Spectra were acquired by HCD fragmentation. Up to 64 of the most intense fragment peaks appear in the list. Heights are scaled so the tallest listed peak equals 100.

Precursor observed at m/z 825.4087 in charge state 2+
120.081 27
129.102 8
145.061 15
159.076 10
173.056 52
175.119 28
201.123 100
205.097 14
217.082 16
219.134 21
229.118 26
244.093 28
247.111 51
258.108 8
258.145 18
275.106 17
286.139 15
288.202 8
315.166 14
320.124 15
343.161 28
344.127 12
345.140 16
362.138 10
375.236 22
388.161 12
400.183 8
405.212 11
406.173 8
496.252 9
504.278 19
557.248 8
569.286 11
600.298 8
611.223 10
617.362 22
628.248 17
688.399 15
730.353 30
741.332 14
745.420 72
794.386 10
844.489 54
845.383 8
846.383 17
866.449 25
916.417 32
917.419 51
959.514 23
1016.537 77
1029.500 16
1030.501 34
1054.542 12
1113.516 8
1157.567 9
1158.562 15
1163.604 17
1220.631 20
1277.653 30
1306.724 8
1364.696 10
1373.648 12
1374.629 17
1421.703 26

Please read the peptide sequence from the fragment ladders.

The precursor appears at m/z 825.4087 with charge 2+; its neutral mass is 1648.803 Da.

y series from the C-terminal end, starting value H2O + H+ (19.018):
y1 175.119: +156.101 = R
y2 288.202: +113.083 = L/I
y3 375.236: +87.034 = S
y4 504.278: +129.042 = E
y5 617.362: +113.084 = L/I
y6 688.399: +71.037 = A
y7 745.420: +57.021 = G
y8 844.489: +99.069 = V
y9 959.514: +115.025 = D
y10 1016.537: +57.023 = G
y11 1163.604: +147.067 = F
y12 1220.631: +57.027 = G
y13 1277.653: +57.022 = G
y15 1421.703: +144.050 = a gap that may be G + S (this step gives no order)
Delta (MH+ - last y): 228.11 = a gap that may be D + L/I, or E + V, or M + P (this step gives no order)

Reading the b ions from the N-terminus, with a proton (1.007) as the start:
b2 229.118: +228.111 = a gap that may be D + L/I, or E + V, or M + P (this step gives no order)
b3 286.139: +57.021 = G

From b 286.139, y 1277.653 and the neutral mass: 87.03 = S

Sequence with mass gaps: {228.111}GSGGFGDVGALESLR. Mass does not tell L from I, so L stands for either.

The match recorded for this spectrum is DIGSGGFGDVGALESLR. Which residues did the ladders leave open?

228.111 = DI (calculated 228.111)
Calculated mass 1648.806 Da; observed 1648.803 Da.

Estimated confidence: firm
Ion assignments:
a2: 201.123
y10: 1016.537
y7: 745.420
y8: 844.489
internal GD: 173.056
y13: 1277.653
internal DVGA: 343.161
y1: 175.119
imm. F: 120.081
b2: 229.118
y15: 1421.703
y9: 959.514
y5: 617.362
y3: 375.236
y12: 1220.631
y4: 504.278
a3: 258.145
y11: 1163.604
internal ES: 217.082
y6: 688.399
internal GS: 145.061
internal FGD: 320.124
b3: 286.139
internal IGSG: 315.166
internal GF: 205.097
y2: 288.202